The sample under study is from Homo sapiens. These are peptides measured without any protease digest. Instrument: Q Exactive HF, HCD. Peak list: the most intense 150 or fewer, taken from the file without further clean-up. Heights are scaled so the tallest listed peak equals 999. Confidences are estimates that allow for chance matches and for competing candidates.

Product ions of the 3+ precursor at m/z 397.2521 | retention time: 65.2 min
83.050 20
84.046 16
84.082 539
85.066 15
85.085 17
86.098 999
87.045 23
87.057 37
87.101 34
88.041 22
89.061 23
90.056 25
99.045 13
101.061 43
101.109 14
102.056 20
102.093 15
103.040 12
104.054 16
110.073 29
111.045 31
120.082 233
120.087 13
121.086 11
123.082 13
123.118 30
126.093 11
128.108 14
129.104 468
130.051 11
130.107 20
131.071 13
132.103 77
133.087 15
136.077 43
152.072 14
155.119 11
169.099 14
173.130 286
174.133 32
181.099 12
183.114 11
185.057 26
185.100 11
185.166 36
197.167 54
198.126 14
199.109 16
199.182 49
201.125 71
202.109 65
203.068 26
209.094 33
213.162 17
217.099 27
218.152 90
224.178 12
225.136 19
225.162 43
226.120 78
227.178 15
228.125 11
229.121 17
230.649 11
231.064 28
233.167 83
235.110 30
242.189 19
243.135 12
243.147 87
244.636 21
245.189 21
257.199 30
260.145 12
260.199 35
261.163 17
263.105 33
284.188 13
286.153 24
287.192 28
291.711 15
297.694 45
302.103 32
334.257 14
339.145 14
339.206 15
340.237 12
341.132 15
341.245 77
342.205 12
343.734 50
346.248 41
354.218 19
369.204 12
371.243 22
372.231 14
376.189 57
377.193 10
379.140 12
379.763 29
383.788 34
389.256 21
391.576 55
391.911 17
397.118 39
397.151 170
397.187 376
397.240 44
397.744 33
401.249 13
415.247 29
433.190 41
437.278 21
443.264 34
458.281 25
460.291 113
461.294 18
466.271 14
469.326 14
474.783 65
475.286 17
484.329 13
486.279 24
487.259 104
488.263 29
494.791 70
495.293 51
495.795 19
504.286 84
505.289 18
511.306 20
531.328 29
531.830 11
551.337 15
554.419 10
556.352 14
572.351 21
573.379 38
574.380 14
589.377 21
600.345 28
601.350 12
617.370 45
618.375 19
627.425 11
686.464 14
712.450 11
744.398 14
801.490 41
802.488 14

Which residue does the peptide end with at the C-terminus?
Alanine (A)

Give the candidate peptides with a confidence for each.
KLFDLLNKKA
Est. probability: 99%

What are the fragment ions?
m/z 86.10: immonium L/I
m/z 84.08: immonium K-NH3
m/z 120.08: immonium F
m/z 460.29: y4+
m/z 487.26: b4-NH3+
m/z 218.15: y2+
m/z 243.15: NK internal
m/z 504.29: b4+
m/z 233.17: LF-CO internal
m/z 201.13: y2-NH3+
m/z 474.78: y8++
m/z 376.19: LFD internal
m/z 391.58: precursor-NH3+++
m/z 343.73: y6++
m/z 199.18: LL-CO internal
m/z 617.37: b5+
m/z 225.16: b2-NH3+
m/z 346.25: y3+
m/z 801.49: y7+
m/z 573.38: y5+
m/z 87.06: immonium N
m/z 87.10: immonium L/I M+1
m/z 443.26: y4-NH3+
m/z 263.11: FD internal
m/z 235.11: FD-CO internal
m/z 257.20: KK internal
m/z 531.33: y9++
m/z 488.26: b4-NH3+ M+1
m/z 287.19: y5++
m/z 600.35: b5-NH3+
m/z 90.06: y1+
m/z 486.28: b4-H2O+
m/z 88.04: immonium D
m/z 371.24: b3-H2O+
m/z 389.26: b3+
m/z 589.38: a5+
m/z 618.38: b5+ M+1
m/z 242.19: b2+
m/z 461.29: y4+ M+1
m/z 505.29: b4+ M+1
m/z 391.91: precursor-NH3+++ M+1
m/z 229.12: DL internal
m/z 475.29: y8++ M+1
m/z 261.16: LF internal
m/z 85.09: immonium K-NH3 M+1
m/z 227.18: LL internal
m/z 574.38: y5+ M+1
m/z 802.49: y7+ M+1
m/z 372.23: b3-NH3+
m/z 101.11: a1+
m/z 686.46: y6+
m/z 466.27: y8-NH3++
m/z 556.35: y5-NH3+
m/z 401.25: y7++
m/z 484.33: LNKK internal
m/z 342.21: DLL internal
m/z 224.18: b2-H2O+
m/z 601.35: b5-NH3+ M+1
m/z 531.83: y9++ M+1
m/z 121.09: immonium F M+1
m/z 712.45: b6-H2O+
m/z 230.65: y4++
m/z 377.19: LFD internal M+1

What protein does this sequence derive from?
Kinesin-like protein KIF2C (KIF2C, Q99661), residues 408 to 417.

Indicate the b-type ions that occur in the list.
b2, b3, b4 and b5.

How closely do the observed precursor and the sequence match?
Theoretical m/z = 397.2483, thus error = +9.6 ppm.